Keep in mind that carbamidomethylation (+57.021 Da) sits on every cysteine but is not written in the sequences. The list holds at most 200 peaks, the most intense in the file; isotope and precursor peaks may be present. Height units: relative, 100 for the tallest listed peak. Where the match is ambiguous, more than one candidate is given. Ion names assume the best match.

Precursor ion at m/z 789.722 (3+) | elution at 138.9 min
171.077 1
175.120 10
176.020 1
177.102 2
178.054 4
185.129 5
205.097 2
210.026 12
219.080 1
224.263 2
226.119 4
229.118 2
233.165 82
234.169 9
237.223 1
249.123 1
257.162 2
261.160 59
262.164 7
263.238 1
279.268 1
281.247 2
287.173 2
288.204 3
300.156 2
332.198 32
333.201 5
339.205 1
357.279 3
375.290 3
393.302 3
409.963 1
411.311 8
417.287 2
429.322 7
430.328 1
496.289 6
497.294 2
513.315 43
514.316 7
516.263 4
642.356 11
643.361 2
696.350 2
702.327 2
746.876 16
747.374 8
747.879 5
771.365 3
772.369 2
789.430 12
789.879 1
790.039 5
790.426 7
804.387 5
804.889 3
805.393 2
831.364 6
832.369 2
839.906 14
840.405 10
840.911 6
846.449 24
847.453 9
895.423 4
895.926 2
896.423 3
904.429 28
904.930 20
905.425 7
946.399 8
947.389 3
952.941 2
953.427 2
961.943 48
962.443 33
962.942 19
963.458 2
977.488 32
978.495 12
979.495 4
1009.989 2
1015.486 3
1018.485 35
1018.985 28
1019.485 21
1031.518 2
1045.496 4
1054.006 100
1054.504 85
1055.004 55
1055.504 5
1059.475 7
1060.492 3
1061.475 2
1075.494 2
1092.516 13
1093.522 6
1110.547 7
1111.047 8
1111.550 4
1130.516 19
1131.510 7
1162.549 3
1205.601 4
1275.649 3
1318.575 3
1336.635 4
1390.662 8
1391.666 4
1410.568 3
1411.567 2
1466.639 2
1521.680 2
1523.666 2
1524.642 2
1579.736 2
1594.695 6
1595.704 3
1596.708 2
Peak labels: 175.12 = y1 +R, 288.20 = y2 +I, 513.32 = y4 +PQ, 257.16 = y4++, 642.36 = y5 +E, 846.45 = y7 +GF, 977.49 = y8 +M, 1092.52 = y9 +D, 1205.60 = y10 +L, 1336.64 = y11 +M, 746.88 = y12++ +R, 804.39 = y13++ +D, 839.91 = y14++ +A, 904.43 = y15++ +E, 961.94 = y16++ +D, 1018.49 = y17++ +L, 1054.01 = y18++ +A, 1110.55 = y19++ +L, 261.16 = b2 +FL, 332.20 = b3 +A, 1031.52 = b9, 516.26 = b9++, 1162.55 = b10 +M, 1275.65 = b11 +L, 1390.66 = b12 +D, 496.29 = y4-NH3, 1075.49 = y9-NH3, 895.42 = y15-H2O++, 952.94 = y16-H2O++, 953.43 = y16-NH3++, 1045.50 = y18-NH3++, 233.17 = a2, 177.10 = GF-CO internal, 185.13 = LA internal, 205.10 = GF internal, 226.12 = PQ internal, 229.12 = LD internal, 300.16 = ALD internal, 339.21 = PQI internal, 234.17 = a2 isotope, 262.16 = b2 isotope, 333.20 = b3 isotope, 497.29 = y4-NH3 isotope, 514.32 = y4 isotope, 643.36 = y5 isotope, 747.37 = y12++ isotope, 747.88 = y12++ 2nd isotope, 804.89 = y13++ isotope, 805.39 = y13++ 2nd isotope, 840.41 = y14++ isotope, 840.91 = y14++ 2nd isotope, 847.45 = y7 isotope, 895.93 = y15-H2O++ isotope, 896.42 = y15-H2O++ 2nd isotope, 904.93 = y15++ isotope, 905.43 = y15++ 2nd isotope, 962.44 = y16++ isotope, 962.94 = y16++ 2nd isotope, 978.50 = y8 isotope, 979.50 = y8 2nd isotope, 1018.99 = y17++ isotope, 1019.49 = y17++ 2nd isotope, 1054.50 = y18++ isotope, 1055.00 = y18++ 2nd isotope, 1055.50 = y18++ 3rd isotope, 1093.52 = y9 isotope, 1111.05 = y19++ isotope, 1111.55 = y19++ 2nd isotope, 1391.67 = b12 isotope
Putative IDs: {"FLALDEADRMLDMGFEPQIR": "near certain, 99%"}
Mods: none; Elemental formula: C104H163N27O32S2; Theoretical neutral mass: 2366.1399 Da; Intensity explained: 84%; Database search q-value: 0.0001; Precursor neutral mass: 2366.144 Da; Stretches of unproven order: G14-F15, P17-Q18

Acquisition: This one is from Arabidopsis thaliana. Flowers ground in liquid nitrogen, lysed, anti-GFP or anti-FLAG magnetic microbead IP (μMACS), elution, trypsin digestion; nanoLC-MS/MS on EASY-nanoLC-1000 with Q Exactive Plus; Mascot/Proline, spectral counting. Enzymatic digestion was performed using trypsin.